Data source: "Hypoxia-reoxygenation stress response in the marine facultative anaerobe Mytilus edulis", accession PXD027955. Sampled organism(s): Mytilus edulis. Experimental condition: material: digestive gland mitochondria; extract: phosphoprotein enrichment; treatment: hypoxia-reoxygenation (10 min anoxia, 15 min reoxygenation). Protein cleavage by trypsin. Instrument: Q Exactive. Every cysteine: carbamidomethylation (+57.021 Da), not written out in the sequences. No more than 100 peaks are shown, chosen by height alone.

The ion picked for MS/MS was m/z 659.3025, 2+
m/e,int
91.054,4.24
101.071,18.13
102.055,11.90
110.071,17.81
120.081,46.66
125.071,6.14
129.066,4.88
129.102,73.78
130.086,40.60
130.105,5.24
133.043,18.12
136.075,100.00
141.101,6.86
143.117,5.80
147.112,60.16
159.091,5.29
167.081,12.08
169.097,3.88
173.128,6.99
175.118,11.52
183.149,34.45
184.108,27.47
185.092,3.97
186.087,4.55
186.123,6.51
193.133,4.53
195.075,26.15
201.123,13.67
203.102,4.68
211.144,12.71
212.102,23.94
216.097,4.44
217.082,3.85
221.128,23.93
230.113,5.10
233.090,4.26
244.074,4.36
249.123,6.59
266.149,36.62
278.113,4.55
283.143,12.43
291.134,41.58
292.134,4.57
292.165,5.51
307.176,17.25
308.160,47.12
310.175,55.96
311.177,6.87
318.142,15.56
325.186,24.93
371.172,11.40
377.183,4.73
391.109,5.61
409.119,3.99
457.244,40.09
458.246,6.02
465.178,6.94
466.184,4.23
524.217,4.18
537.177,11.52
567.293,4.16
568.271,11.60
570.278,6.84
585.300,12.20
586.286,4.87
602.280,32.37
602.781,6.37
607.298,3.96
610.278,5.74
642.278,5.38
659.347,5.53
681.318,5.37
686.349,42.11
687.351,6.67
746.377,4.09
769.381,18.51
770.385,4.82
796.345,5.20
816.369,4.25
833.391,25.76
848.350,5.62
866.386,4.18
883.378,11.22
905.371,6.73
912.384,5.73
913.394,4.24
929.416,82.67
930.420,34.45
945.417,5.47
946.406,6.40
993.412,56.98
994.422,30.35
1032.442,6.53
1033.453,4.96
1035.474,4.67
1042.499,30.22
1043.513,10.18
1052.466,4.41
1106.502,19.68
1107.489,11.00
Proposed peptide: NPLCM(+15.99)TQFYK
Confidence: high, 99%
PTMs: oxidation on M5; Molecular formula: C58H88N14O17S2; Error: +0.8 ppm; Backbone bonds with an ion: 9 of 9; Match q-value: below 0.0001; Protein match: Carnitine O-acetyltransferase (MEDL_67264, A0A8S3VE65); Organism: Mytilus edulis
Peaks accounted for:
- 147.112: y1
- 310.175: y2
- 457.244: y3
- 585.300: y4
- 686.349: y5
- 833.391: y6
- 993.412: y7
- 1106.502: y8
- 602.280: y9++
- 212.102: b2
- 325.186: b3
- 129.102: y1-H2O
- 130.086: y1-NH3
- 292.165: y2-H2O
- 567.293: y4-H2O
- 568.271: y4-NH3
- 769.381: y6-CH4SO
- 929.416: y7-CH4SO
- 1042.499: y8-CH4SO
- 570.278: y9-CH4SO++
- 195.075: b2-NH3
- 307.176: b3-H2O
- 308.160: b3-NH3
- 1107.489: b9-CH4SO
- 184.108: a2
- 183.149: PL-CO internal
- 211.144: PL internal
- 230.113: TQ internal
- 371.172: PLC internal
- 377.183: TQF internal
- 391.109: CM(+15.99)T-H2O internal
- 409.119: CM(+15.99)T internal
- 524.217: M(+15.99)TQF internal
- 537.177: CM(+15.99)TQ internal
- 101.071: immonium Q
- 120.081: immonium F
- 133.043: immonium C(cam)
- 136.075: immonium Y
- 130.105: y1-H2O iso1
- 311.177: y2 iso1
- 458.246: y3 iso1
- 602.781: y9++ iso1
- 687.351: y5 iso1
- 770.385: y6-CH4SO iso1
- 930.420: y7-CH4SO iso1
- 994.422: y7 iso1